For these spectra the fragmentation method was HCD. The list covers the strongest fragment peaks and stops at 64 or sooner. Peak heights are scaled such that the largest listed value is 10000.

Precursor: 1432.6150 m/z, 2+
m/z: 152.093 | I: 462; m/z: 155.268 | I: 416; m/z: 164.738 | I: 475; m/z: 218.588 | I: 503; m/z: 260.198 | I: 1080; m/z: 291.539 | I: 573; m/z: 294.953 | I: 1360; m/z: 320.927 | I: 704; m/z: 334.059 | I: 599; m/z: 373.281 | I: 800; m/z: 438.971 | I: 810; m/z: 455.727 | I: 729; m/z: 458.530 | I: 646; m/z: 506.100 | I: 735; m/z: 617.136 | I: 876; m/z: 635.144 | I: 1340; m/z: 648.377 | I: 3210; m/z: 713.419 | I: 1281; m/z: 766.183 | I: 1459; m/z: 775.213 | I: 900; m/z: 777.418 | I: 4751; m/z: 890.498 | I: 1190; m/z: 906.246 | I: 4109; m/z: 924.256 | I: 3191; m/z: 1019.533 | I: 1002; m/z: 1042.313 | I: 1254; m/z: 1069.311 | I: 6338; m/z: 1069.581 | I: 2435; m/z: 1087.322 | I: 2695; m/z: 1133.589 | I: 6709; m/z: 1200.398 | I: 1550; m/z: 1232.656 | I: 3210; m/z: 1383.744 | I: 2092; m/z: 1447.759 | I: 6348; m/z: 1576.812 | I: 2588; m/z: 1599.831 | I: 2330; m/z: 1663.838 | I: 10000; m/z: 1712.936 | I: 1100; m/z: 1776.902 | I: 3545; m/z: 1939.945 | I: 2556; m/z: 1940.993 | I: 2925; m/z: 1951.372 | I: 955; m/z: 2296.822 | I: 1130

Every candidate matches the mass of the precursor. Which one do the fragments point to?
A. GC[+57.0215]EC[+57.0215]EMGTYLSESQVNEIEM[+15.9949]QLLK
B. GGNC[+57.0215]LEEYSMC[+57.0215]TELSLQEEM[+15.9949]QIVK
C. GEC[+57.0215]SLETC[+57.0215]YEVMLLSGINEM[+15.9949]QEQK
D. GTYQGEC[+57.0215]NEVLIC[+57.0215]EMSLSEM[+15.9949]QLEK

A: GC[+57.0215]EC[+57.0215]EMGTYLSESQVNEIEM[+15.9949]QLLK.

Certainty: probable
Peak identities: 260.20 y2, 373.28 y3, 648.38 y5, 713.42 y6-CH4SO, 777.42 y6, 890.50 y7, 1019.53 y8, 1133.59 y9, 1232.66 y10, 1383.74 y12-CH4SO, 1447.76 y12, 1576.81 y13, 1599.83 y14-CH4SO, 1663.84 y14, 1776.90 y15, 1939.95 y16